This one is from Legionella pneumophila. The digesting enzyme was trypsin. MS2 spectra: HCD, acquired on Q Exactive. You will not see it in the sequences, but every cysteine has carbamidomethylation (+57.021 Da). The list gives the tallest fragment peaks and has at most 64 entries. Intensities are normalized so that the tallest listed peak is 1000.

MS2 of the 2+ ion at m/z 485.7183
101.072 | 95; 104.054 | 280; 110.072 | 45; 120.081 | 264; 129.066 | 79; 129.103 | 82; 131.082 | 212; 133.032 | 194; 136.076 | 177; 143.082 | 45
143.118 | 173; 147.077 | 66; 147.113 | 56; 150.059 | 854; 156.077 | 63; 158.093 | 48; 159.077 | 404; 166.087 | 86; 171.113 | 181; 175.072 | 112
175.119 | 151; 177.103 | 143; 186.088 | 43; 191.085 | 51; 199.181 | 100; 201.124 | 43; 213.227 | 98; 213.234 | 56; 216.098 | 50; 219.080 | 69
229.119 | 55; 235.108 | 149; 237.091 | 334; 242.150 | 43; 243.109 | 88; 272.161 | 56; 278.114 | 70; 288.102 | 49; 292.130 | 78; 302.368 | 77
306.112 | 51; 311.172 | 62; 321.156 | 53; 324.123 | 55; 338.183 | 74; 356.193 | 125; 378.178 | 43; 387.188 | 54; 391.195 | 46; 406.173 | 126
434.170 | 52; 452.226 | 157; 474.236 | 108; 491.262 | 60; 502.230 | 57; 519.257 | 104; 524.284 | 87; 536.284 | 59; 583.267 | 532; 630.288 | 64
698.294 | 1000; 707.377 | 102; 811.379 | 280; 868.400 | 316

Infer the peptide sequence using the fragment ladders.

The 2+ precursor at m/z 485.7183 corresponds to a neutral mass of 969.422 Da.

The y series goes from the C-terminus, and its starting value is water plus a proton (19.018):
y1 150.059: +131.041 = M
y2 237.091: +87.032 = S
y3 324.123: +87.032 = S
From the last y ion to the whole peptide (MH+): 646.31 = a gap (residues unknown)

The b series goes from the N-terminus, and its starting value is a proton (1.007):
b2 171.113: +170.106 = a gap (could be A + V, or G + L/I, in either order)
b3 242.150: +71.037 = A
b4 356.193: +114.043 = N
b5 519.257: +163.064 = Y

From b 519.257, y 324.123 and the neutral mass: 128.06 = Q

The steps fix (170.106 Da)ANYQSSM, where a mass stands for residues that they leave open.

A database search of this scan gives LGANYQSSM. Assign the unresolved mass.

170.106 Da is LG, whose residues add up to 170.106.
Peptide mass: 969.423 Da (calculated).

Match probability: 0.99
Assigned peaks:
101.072	imm(Q)
104.054	imm(M)
136.076	imm(Y)
143.118	a_2
150.059	y_1
171.113	b_2
219.080	y_2-H2O
237.091	y_2
242.150	b_3
243.109	int(GAN)
306.112	y_3-H2O
324.123	y_3
338.183	b_4-H2O
356.193	b_4
406.173	int(NYQ)
434.170	y_4-H2O
491.262	a_5
502.230	b_5-NH3
519.257	b_5
630.288	b_6-NH3